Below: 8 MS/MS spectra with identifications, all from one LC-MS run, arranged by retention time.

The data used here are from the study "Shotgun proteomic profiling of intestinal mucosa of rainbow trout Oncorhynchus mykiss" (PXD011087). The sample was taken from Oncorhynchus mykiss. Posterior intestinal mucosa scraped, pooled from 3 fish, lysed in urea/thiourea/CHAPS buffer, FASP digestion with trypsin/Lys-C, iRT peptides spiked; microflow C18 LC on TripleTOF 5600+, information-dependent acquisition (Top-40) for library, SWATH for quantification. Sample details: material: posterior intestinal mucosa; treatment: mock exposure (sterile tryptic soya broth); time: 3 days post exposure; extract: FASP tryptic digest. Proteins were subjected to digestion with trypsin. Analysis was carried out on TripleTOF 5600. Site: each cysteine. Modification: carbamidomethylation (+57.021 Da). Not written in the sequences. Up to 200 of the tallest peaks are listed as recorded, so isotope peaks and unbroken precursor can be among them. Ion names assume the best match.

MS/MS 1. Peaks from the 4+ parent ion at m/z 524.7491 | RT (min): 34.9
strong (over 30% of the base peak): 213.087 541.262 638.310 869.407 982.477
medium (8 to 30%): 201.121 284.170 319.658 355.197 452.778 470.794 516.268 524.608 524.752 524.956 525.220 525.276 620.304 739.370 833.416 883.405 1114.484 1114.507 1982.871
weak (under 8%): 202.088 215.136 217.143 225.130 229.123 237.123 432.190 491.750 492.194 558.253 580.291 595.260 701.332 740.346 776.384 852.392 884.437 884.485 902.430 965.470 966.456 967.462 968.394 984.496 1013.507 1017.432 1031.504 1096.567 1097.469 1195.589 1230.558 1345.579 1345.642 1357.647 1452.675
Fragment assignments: 638.31 y5 | 213.09 PD internal | 982.48 b9 | 541.26 y4 | 524.75 p++++ | 1114.51 y9 | 883.41 b8 | 319.66 y5++ | 201.12 a2 | 739.37 y6 | 284.17 y2 | 1982.87 y17 | 229.12 b2 | 491.75 b9++ | 902.43 y7 | 965.47 b9-NH3 | 580.29 y15+++ | 740.35 y13-NH3++ | 1017.43 y8 | 1097.47 y9-NH3 | 1357.65 b12
Sequences that fit: {"IDEKNPEGVPDYTPPCHK": "99%"}
Calculated mass: 2094.9681 Da
Mass error: -0.4 ppm
Share of listed intensity explained: 57%
Order not fixed by the main ion series: K4-G8, P15-C16, H17-K18

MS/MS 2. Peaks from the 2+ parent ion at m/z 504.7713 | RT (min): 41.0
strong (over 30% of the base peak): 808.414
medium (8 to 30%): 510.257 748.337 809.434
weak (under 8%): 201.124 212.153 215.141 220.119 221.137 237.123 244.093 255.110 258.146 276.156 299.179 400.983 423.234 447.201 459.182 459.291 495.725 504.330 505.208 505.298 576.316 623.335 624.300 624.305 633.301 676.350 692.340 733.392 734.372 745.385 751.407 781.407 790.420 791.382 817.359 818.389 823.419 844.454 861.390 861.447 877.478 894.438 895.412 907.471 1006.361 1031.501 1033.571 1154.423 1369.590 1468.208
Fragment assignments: 808.41 y7 | 510.26 y4 | 201.12 b2 | 623.34 y5 | 751.41 y6 | 258.15 b3 | 734.37 y6-NH3 | 791.38 y7-NH3 | 276.16 y2 | 733.39 b7 | 790.42 y7-H2O
Sequences that fit: {"TVGQLSFEK": "99%"}
Calculated mass: 1007.5288 Da
Mass error: -0.7 ppm
Share of listed intensity explained: 59%
Order not fixed by the main ion series: T1-V2, S6-F7, E8-K9

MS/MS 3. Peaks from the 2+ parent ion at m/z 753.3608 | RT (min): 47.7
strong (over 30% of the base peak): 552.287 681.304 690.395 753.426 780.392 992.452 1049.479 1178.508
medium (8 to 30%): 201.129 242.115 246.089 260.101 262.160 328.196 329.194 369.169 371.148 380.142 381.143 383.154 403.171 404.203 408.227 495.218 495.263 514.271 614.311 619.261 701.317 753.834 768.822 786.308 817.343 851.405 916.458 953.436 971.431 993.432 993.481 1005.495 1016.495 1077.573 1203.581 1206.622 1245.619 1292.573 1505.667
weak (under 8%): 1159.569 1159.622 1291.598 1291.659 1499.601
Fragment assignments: 1049.48 y11 | 780.39 y8 | 992.45 y10 | 552.29 y6 | 408.23 y4 | 495.26 y5 | 1291.60 y13
Sequences that fit: {"VDIEGPDVEGSGGFK": "99%"}
Calculated mass: 1504.7046 Da
Mass error: +1.7 ppm
Share of listed intensity explained: 23%
Order not fixed by the main ion series: V1-D2, I3-E4, P6-D7, V8-E9, G12-K15

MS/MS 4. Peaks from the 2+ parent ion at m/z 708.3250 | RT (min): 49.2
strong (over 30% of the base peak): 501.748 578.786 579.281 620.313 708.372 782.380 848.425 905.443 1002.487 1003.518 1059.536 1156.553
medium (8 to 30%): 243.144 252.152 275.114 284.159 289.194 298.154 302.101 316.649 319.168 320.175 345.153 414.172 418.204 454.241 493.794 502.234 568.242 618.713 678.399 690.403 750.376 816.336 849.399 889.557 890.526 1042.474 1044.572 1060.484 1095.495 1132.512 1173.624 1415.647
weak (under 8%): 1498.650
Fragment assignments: 1002.49 y10 | 578.79 y12++ | 848.43 y8 | 501.75 y10++ | 620.31 y6 | 1156.55 y12 | 905.44 y9 | 1415.65 p | 319.17 y3 | 568.24 b7 | 1042.47 y11-NH3
Sequences that fit: {"GSDPGPGPMGLMGSR": "90%"}
Calculated mass: 1414.6333 Da
Mass error: +1.5 ppm
Share of listed intensity explained: 41%
Order not fixed by the main ion series: G1-D3, P4-G5, P8-M9, G10-M12, G13-R15

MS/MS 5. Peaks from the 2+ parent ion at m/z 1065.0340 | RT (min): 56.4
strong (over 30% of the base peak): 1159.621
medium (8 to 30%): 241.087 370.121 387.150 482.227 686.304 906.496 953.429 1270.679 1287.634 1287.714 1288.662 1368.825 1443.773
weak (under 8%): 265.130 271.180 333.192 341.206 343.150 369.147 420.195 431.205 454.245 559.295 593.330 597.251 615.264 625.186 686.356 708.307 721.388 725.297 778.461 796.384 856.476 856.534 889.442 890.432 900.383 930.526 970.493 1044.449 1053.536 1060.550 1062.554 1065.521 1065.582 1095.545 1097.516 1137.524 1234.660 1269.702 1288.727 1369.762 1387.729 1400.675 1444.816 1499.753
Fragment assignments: 1159.62 y12 | 1443.77 y15 | 370.12 b3-NH3 | 906.50 y9 | 1270.68 y13-NH3 | 686.30 b6 | 387.15 b3 | 482.23 b4-H2O | 953.43 b9-NH3 | 333.19 y3 | 593.33 y5 | 721.39 y7 | 725.30 b7-H2O | 369.15 b3-H2O | 597.25 b5-H2O | 615.26 b5 | 889.44 y9-NH3 | 1062.55 y11
Sequences that fit: {"QEEIDAGVQPGVQGGAFLGTR": "90%"}
Calculated mass: 2128.0549 Da
Mass error: -0.7 ppm
Share of listed intensity explained: 53%
Order not fixed by the main ion series: Q1-E3, I4-D5, G7-Q9, G11-V12, Q13-G14, G15-A16, F17-L18, G19-R21

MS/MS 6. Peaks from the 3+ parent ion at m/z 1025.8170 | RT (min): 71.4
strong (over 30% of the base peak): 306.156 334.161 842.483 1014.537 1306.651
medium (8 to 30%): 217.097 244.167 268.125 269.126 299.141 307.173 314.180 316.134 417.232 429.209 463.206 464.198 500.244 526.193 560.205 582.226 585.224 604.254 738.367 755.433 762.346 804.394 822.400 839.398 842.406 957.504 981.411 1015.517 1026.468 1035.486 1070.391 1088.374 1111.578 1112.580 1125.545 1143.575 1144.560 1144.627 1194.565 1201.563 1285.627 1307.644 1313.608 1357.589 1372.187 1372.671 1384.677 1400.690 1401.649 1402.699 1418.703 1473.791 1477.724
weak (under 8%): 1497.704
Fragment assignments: 842.48 y7 | 334.16 b2 | 1014.54 y9 | 306.16 a2 | 1306.65 y11 | 755.43 y6 | 1143.58 y10 | 1313.61 b11 | 316.13 WE internal | 463.21 b3 | 957.50 y8 | 1307.64 y11 13C | 1035.49 y19++ | 1125.55 y10-H2O | 1285.63 a11 | 1402.70 y12-H2O | 1477.72 y13 | 1497.70 b13
Sequences that fit: {"FWEVISDEHGISPTGNYEGDSPLQLER": "90%"}
Calculated mass: 3074.4258 Da
Mass error: +1.1 ppm
Share of listed intensity explained: 49%
Order not fixed by the main ion series: F1-W2, V4-E8, H9-I11, S12-P13, G15-N16, P22-R27

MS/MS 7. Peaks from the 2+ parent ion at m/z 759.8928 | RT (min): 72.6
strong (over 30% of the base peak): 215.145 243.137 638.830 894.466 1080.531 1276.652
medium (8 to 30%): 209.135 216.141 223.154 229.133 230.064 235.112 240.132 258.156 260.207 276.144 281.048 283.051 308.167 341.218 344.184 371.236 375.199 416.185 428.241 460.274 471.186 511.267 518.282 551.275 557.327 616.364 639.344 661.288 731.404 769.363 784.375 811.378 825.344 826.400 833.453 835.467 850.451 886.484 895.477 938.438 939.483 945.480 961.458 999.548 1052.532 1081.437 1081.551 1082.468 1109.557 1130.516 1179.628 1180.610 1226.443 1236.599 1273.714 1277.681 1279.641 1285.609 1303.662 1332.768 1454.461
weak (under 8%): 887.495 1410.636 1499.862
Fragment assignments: 1080.53 y9 | 894.47 y8 | 1276.65 y11 | 638.83 y11++ | 243.14 b2 | 460.27 y4 | 616.36 y6 | 895.48 y8 13C
Sequences that fit: {"LEPVWYDVGAELK": "99%"}
Calculated mass: 1517.7766 Da
Mass error: -3.7 ppm
Share of listed intensity explained: 30%
Order not fixed by the main ion series: L1-E2, P3-V4, Y6-D7, V8-G9, A10-K13

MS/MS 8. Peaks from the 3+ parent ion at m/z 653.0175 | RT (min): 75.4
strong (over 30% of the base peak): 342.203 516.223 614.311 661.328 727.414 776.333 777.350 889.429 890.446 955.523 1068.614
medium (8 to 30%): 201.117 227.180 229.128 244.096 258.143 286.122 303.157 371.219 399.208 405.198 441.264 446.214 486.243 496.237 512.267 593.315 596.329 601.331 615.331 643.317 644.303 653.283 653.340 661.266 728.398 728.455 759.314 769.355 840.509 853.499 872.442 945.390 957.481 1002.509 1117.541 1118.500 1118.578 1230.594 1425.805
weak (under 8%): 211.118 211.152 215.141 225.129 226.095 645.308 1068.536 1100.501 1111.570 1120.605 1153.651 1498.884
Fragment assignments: 955.52 b9 | 776.33 y6 | 727.41 b7 | 889.43 y7 | 661.33 y5 | 342.20 ILD internal | 1068.61 b10 | 516.22 y4-NH3 | 399.21 PMGI internal | 1117.54 y9 | 840.51 b8 | 643.32 y5-H2O | 1002.51 y8 | 596.33 b6-H2O | 405.20 y3 | 759.31 y6-NH3 | 258.14 y2-H2O | 286.12 PMG internal | 1100.50 y9-NH3
Sequences that fit: {"KSPMGIILDLLDQQEEK": "90%"}
Calculated mass: 1956.0238 Da
Mass error: +3.5 ppm
Share of listed intensity explained: 50%
Order not fixed by the main ion series: K1-I7, E15-K17